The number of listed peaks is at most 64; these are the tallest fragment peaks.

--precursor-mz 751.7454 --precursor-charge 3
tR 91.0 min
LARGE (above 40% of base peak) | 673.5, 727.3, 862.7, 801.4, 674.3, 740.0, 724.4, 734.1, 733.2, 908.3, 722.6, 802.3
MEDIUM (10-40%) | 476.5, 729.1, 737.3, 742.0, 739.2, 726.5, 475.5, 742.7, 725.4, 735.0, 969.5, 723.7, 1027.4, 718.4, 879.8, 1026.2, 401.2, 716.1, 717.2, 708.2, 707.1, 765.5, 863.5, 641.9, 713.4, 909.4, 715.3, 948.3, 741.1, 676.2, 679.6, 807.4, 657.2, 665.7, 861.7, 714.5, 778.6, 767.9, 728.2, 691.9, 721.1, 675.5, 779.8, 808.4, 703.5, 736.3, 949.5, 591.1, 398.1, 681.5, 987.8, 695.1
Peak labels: 591.1 y5 | 801.4 y7 +PL | 673.5 y11²⁺ | 807.4 b9 | 908.3 b10 +T | 727.3 b14²⁺ | 802.3 y7 13C | 909.4 b10 13C
Likeliest peptide: QPVGVVGAVTPWNFPLAMITR (90%)
Monoisotopic mass: 2252.2140 Da; Precursor mass error: +0.2 ppm; Share of listed intensity explained: 23%; Cleavages seen: 4 of 20; Precursor neutral mass: 2252.214 Da; Residues whose order the peaks leave open: Q1-V9, P11-F14, P15-L16, A17-R21

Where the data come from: The protease used was trypsin. Peptide fragmentation: CID. Fragment tolerance: 0.5 m/z.